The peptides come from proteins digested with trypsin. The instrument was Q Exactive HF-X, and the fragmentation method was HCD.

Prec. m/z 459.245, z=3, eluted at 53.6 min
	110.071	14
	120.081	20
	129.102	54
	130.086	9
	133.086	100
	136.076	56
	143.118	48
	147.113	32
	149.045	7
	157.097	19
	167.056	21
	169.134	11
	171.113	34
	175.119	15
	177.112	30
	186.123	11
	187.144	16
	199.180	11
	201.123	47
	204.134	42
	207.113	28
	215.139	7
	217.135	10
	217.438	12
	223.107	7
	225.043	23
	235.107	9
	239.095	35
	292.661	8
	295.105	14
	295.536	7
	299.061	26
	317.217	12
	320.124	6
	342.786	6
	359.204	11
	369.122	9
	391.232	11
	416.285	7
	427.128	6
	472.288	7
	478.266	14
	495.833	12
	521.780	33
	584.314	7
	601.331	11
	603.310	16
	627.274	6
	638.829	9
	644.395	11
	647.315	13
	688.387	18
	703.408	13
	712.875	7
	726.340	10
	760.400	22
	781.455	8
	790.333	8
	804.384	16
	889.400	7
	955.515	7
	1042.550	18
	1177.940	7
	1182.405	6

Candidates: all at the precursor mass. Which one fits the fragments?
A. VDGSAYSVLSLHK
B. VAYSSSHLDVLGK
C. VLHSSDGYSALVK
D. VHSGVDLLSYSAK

Answer: B (VAYSSSHLDVLGK).

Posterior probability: 99%
Identified fragments: 147.11 (y1), 204.13 (y2), 317.22 (y3), 416.29 (y4), 644.40 (y6), 781.46 (y7), 391.23 (y7^2), 955.52 (y9), 478.27 (y9^2), 1042.55 (y10), 521.78 (y10^2), 603.31 (y11^2), 638.83 (y12^2), 171.11 (b2), 129.10 (y1-H2O), 130.09 (y1-NH3), 186.12 (y2-H2O), 143.12 (a2), 110.07 (imm(H)), 136.08 (imm(Y))